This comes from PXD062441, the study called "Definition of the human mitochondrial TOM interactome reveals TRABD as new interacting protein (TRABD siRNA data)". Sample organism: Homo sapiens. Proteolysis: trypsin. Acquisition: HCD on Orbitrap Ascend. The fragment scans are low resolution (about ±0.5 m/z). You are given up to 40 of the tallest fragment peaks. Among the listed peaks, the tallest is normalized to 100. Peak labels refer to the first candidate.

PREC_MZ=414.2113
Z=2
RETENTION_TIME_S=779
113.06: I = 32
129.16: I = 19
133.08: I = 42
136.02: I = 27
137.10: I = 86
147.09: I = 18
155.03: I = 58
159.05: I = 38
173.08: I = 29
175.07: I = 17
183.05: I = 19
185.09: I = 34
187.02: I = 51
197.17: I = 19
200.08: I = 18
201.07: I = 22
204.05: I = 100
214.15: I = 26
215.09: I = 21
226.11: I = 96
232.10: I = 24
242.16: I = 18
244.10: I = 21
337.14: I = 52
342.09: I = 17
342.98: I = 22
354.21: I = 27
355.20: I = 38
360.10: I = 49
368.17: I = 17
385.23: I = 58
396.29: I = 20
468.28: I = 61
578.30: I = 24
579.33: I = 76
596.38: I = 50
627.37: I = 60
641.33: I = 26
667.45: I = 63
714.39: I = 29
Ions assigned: {"a1": 133.08, "y1-H2O": 137.10, "y1": 155.03, "a2": 204.05, "b2-H2O": 214.15, "y2": 226.11, "b2": 232.10, "b3-H2O": 342.09, "y3": 355.20, "b3": 360.10, "y4": 468.28, "y5-H2O": 578.30, "y5": 596.38, "y6": 667.45}
Rank 1: C[+57.0215]AQIEAK[+8.0142] 99%
PTMs: carbamidomethylation on C1 and a heavy SILAC label on K7 | Mass error: -2.2 ppm | Matched intensity: 48% | Bonds covered: 6 of 6 | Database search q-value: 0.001 | From protein: Nucleosome assembly protein 1-like 1 (NAP1L1, P55209) | Species: Homo sapiens | Neutral mass: 826.408 Da